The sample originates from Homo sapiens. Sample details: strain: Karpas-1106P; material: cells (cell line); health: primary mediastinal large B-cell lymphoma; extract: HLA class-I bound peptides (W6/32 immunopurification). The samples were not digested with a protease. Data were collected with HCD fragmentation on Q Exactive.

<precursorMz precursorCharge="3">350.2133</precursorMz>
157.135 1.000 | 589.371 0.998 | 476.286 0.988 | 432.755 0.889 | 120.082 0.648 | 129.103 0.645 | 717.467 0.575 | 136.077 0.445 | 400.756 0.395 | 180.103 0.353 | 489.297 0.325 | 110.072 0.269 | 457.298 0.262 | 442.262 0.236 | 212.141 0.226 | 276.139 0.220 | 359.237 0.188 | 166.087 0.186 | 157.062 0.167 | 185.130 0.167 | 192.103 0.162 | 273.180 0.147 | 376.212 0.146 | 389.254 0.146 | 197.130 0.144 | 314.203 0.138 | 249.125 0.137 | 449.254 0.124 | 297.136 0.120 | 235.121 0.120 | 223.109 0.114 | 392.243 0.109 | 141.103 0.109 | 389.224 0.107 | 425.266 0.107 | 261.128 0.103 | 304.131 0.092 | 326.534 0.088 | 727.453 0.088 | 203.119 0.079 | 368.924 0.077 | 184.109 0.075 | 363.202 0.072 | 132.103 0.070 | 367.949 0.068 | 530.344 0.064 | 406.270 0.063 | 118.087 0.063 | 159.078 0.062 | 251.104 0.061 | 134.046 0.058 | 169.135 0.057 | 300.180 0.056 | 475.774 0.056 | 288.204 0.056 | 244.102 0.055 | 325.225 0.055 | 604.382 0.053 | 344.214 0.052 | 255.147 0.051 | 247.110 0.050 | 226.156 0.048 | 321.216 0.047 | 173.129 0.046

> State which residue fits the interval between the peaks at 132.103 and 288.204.
A residue mass of 156.101, that of arginine (R), matches the observed gap of 156.101.

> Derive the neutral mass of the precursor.
The expression (m/z − 1.00728) × 3 evaluates to 1047.618 Da.

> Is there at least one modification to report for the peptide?
Yes. Modification entry: oxidation on M3.

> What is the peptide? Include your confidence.
ALM[+15.9949]KLSTRL, probability 99%

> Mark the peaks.
| m/z | ion |
|---|---|
| 157.135 | a2 |
| 589.371 | y5 |
| 476.286 | y4 |
| 432.755 | y7^2+ |
| 717.467 | y6 |
| 400.756 | y7-CH4SO^2+ |
| 489.297 | y8^2+ |
| 457.298 | y8-CH4SO^2+ |
| 276.139 | int M[+15.9949]K |
| 359.237 | y6^2+ |
| 185.130 | b2 |
| 389.254 | y3 |
| 389.224 | int LM[+15.9949]K |
| 261.128 | int LM[+15.9949] |
| 326.534 | y8^3+ |
| 132.103 | y1 |
| 288.204 | y2 |